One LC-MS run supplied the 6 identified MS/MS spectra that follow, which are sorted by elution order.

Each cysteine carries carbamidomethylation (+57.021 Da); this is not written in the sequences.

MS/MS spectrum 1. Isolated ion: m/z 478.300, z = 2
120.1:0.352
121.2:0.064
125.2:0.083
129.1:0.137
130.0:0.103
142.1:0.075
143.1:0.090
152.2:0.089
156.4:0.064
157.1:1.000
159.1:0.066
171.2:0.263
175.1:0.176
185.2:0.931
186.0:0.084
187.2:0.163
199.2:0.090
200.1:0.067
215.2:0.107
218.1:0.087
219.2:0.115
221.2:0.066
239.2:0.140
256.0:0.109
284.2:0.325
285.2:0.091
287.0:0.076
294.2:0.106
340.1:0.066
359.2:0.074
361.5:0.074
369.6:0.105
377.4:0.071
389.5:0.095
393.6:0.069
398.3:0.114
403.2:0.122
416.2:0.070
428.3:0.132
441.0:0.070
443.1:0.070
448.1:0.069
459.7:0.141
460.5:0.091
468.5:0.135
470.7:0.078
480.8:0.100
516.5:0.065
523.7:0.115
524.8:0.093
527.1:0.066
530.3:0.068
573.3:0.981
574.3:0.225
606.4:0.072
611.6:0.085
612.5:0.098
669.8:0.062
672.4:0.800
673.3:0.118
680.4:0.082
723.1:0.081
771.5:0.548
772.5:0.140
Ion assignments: 157.1 = a2 or y1-H2O | 175.1 = y1 | 185.2 = b2 | 284.2 = b3 | 403.2 = y3 | 573.3 = y5 | 574.3 = y5 isotope | 672.4 = y6 | 673.3 = y6 isotope | 771.5 = y7 | 772.5 = y7 isotope
ID: AIVVGLVER (prob. 0.99)
Modified residues: none; Explained intensity: 51%; Backbone bonds with an ion: 5 of 8; Protein match: Shikimate dehydrogenase (NADP(+)) (aroE, A0A2N9AUW1); Protein positions: 148-156; Protein's organism: Methylorubrum extorquens

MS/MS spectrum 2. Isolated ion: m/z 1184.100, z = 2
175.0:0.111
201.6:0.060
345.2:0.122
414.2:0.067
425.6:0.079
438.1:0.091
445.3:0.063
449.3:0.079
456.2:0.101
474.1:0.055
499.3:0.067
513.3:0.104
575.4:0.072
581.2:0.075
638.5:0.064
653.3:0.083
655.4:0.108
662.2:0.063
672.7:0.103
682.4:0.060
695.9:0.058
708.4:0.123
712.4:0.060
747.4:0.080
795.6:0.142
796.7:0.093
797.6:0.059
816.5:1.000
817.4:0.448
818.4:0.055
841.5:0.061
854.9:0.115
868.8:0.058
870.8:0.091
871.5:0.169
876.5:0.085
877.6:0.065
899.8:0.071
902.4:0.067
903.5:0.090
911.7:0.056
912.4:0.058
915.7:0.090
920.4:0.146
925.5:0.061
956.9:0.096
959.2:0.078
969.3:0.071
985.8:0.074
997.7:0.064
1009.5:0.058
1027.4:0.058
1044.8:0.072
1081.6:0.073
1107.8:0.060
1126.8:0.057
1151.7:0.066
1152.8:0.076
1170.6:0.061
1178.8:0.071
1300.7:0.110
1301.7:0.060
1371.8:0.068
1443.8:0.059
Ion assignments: 345.2 = y3 | 513.3 = b5 | 575.4 = y5 | 638.5 = b7-NH3 | 655.4 = b7 | 816.5 = y8 | 817.4 = y8 isotope | 915.7 = y9 | 925.5 = b10 | 1178.8 = b13-H2O | 1300.7 = y12 | 1301.7 = y12 isotope | 1371.8 = y13
ID: AEALQAAQAAAAEQQVPGSTEGIR (prob. 0.99)
Modified residues: none; Explained intensity: 37%; Backbone bonds with an ion: 9 of 23

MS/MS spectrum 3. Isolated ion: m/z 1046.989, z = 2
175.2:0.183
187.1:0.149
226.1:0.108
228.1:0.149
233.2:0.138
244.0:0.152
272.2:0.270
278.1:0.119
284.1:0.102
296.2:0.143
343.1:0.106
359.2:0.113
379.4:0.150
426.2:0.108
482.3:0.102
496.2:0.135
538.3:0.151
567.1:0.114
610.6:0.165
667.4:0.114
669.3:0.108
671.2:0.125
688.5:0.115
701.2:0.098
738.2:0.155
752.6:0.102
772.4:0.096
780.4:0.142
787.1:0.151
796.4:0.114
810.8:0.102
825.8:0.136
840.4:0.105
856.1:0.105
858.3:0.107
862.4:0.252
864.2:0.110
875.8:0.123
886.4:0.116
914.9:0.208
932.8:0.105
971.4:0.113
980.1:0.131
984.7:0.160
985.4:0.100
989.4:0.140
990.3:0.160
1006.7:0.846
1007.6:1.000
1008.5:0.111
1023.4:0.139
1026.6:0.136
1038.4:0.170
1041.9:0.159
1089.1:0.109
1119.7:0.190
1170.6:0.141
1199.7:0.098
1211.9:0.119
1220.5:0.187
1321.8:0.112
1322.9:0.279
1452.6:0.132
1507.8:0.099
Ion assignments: 175.2 = y1 | 228.1 = b2 | 343.1 = b3 | 538.3 = y4 | 667.4 = y5 | 772.4 = b8 | 796.4 = y6 | 1006.7 = y8 | 1119.7 = y9 | 1220.5 = y10 | 1321.8 = y11 | 1507.8 = y13
ID: VQDGEGGETTLPLEEYEAR (prob. 0.99)
Modified residues: none; Explained intensity: 23%; Backbone bonds with an ion: 11 of 18

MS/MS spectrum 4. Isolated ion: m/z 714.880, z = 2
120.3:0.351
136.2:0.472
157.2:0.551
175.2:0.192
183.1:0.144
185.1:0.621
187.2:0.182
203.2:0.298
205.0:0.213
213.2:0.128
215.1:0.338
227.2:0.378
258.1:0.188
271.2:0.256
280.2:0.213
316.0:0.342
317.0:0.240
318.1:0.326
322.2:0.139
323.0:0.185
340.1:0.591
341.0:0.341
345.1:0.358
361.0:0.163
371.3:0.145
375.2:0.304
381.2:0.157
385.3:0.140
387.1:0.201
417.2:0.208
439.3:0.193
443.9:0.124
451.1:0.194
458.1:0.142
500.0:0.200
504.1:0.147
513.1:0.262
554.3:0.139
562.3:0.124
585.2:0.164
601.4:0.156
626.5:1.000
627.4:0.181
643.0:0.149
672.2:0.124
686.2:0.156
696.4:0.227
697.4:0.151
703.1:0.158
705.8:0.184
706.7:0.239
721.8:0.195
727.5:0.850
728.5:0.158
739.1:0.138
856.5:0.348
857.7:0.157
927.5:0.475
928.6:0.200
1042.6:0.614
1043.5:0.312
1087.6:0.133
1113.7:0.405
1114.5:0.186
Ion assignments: 157.2 = a2 | 175.2 = y1 | 185.1 = b2 | 271.2 = y2-NH3 | 316.0 = b3 | 345.1 = y3 | 387.1 = b4 | 626.5 = y6 | 627.4 = y6 isotope | 705.8 = precursor-H2O(2+) | 727.5 = y7 | 728.5 = y7 isotope | 856.5 = y8 | 857.7 = y8 isotope | 927.5 = y9 | 928.6 = y9 isotope | 1042.6 = y10 | 1043.5 = y10 isotope | 1113.7 = y11 | 1114.5 = y11 isotope
ID: AIMADAETPIAGLR (prob. 0.99)
Modified residues: none; Explained intensity: 45%; Backbone bonds with an ion: 9 of 13

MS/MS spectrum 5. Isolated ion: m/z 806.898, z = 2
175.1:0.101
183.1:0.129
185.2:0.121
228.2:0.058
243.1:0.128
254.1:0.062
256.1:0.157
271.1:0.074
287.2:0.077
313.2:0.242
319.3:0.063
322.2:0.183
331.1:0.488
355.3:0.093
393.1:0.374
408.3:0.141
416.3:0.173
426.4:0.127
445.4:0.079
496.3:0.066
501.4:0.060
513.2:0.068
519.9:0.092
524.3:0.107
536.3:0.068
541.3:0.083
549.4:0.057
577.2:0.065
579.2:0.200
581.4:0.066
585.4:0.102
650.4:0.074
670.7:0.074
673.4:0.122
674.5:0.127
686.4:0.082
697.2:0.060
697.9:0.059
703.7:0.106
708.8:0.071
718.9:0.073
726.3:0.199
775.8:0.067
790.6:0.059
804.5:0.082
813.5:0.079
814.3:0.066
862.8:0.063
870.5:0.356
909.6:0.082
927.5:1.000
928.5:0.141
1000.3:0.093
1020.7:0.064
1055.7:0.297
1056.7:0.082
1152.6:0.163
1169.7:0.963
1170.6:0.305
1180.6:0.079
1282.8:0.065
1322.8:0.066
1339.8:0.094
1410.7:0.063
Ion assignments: 175.1 = y1 or a2 | 185.2 = b2-H2O | 256.1 = b3-H2O | 313.2 = b4-H2O | 322.2 = y2 | 331.1 = b4 | 393.1 = y3 | 416.3 = a5 | 426.4 = b5-H2O | 541.3 = b6-NH3 | 579.2 = y4 | 585.4 = y10(2+) | 670.7 = y12(2+) | 686.4 = b7 | 726.3 = y5 or b8-NH3 | 813.5 = y6 | 870.5 = y7 | 909.6 = y8-H2O | 927.5 = y8 | 928.5 = y8 isotope | 1055.7 = y9 | 1056.7 = y9 isotope | 1152.6 = y10-NH3 | 1169.7 = y10 | 1170.6 = y10 isotope | 1282.8 = y11 | 1339.8 = y12
ID: TTAGINQGGSFWAFR (prob. 0.99)
Modified residues: none; Explained intensity: 68%; Backbone bonds with an ion: 10 of 14

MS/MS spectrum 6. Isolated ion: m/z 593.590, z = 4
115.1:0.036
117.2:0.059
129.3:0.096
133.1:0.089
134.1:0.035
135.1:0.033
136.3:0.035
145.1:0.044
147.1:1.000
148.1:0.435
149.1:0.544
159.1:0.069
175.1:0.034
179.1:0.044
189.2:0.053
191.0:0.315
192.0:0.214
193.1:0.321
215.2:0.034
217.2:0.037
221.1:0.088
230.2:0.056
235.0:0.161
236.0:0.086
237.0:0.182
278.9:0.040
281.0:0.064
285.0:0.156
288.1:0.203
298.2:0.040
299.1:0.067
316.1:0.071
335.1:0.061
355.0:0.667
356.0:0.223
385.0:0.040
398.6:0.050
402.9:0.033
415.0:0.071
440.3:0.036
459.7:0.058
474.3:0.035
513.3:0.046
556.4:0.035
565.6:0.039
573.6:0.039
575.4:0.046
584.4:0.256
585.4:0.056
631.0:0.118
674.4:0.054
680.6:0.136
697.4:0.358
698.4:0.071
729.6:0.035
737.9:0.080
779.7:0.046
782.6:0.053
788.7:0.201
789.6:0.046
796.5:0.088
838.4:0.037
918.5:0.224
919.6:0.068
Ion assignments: 175.1 = y1 | 285.0 = b3 | 288.1 = y2 | 474.3 = y4 | 513.3 = b5 | 584.4 = b6 | 585.4 = b6 isotope | 631.0 = y11(2+) | 674.4 = y6 | 680.6 = y12(2+) | 697.4 = b7 | 698.4 = b7 isotope | 737.9 = y13(2+) | 788.7 = y14(2+) | 796.5 = b8 | 918.5 = y8 | 919.6 = y8 isotope
ID: ARGLDAIVTDVLTKPFSLADLR (prob. 0.99)
Modified residues: none; Explained intensity: 27%; Backbone bonds with an ion: 13 of 21; Protein match: Response regulator (BK022_08310, A0A1S1P7C4); Protein positions: 91-112; Protein's organism: Methylorubrum extorquens

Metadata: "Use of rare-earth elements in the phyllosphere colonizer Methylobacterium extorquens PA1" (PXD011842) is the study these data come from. Organism of origin: Methylorubrum extorquens PA1. Protein digestion was performed with trypsin. Acquired on Orbitrap Fusion with HCD. Low-resolution MS/MS; allow 0.5 m/z on fragment masses.